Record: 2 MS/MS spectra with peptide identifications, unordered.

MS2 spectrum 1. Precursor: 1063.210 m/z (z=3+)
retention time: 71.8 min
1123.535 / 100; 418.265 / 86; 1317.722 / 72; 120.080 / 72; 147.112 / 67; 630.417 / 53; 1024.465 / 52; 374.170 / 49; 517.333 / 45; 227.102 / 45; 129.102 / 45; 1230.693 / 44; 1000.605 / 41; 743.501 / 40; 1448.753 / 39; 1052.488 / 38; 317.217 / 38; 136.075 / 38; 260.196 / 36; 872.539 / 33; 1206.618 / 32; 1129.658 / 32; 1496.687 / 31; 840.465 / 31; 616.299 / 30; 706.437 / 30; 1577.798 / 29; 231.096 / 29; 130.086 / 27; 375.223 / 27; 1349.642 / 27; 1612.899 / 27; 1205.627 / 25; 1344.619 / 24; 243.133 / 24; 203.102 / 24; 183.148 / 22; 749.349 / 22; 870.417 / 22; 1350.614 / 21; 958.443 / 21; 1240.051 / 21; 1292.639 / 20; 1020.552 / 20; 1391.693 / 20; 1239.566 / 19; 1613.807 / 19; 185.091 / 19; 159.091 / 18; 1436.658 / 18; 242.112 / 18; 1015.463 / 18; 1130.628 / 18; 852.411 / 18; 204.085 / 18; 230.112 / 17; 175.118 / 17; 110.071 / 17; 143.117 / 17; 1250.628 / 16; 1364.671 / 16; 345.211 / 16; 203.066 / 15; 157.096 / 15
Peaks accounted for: immonium H (110.071) | immonium F (120.080) | y1-H2O (129.102) | y1-NH3 (130.086) | y1 (147.112) | y2 (260.196) | y3 (317.217) | internal-PEF (374.170) | y4 (418.265) | y5 (517.333) | y6 (630.417) | y7 (743.501) | y8 (872.539) | y9 (1000.605) | b11-NH3 (1123.535) | y10 (1129.658) | b13-NH3 (1349.642)
Candidate peptides:
1. SKNFAAIHAEAPEFVEMSVEQEILVTGIK (confidence 0.90)
Monoisotopic mass: 3186.6271 Da

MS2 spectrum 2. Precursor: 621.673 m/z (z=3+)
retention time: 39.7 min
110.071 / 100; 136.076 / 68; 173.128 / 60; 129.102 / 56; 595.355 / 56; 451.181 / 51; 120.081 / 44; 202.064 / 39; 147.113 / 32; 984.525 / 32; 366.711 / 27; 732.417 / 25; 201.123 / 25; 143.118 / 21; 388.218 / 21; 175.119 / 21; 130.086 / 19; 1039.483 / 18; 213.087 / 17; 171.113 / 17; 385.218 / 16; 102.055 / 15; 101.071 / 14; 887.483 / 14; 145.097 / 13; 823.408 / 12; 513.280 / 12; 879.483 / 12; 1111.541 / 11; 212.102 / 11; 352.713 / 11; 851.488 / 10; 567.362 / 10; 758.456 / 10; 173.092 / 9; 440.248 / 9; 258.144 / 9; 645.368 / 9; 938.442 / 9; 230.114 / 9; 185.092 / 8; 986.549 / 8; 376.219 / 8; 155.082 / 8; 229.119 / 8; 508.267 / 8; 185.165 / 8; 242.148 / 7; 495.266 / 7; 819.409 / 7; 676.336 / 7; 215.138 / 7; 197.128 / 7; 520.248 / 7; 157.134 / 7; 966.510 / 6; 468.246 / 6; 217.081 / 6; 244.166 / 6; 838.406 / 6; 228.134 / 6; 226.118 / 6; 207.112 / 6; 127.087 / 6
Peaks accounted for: immonium Q (101.071) | immonium H (110.071) | immonium F (120.081) | b2-NH3++ (127.087) | y1-H2O (129.102) | y1-NH3 (130.086) | y1 (147.113) | y2-NH3 (258.144) | b6++ (366.711) | y3 (376.219) | b3 (385.218) | b7++ (440.248) | y4-H2O (495.266) | y4 (513.280) | a5 (567.362) | b5 (595.355) | b6 (732.417) | a7 (851.488) | b7 (879.483) | y8-H2O (966.510) | y8 (984.525)
Candidate peptides:
1. IRDPIHFPNFIHTQK (confidence 0.99)
Monoisotopic mass: 1861.9951 Da

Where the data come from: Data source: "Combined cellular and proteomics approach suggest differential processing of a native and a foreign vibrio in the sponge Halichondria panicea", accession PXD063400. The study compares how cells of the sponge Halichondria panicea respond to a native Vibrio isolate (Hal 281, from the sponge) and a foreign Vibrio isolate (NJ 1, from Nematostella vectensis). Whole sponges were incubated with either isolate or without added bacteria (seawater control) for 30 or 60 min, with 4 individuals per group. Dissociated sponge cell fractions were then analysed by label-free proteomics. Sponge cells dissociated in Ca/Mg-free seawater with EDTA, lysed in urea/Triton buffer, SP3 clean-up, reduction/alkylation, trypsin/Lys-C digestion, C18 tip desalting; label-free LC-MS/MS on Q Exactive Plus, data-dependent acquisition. Sample conditions: organism: Halichondria panicea; material: dissociated sponge cells. Digestion was done with trypsin. The instrument in this experiment was Q Exactive Plus; ions were fragmented by HCD.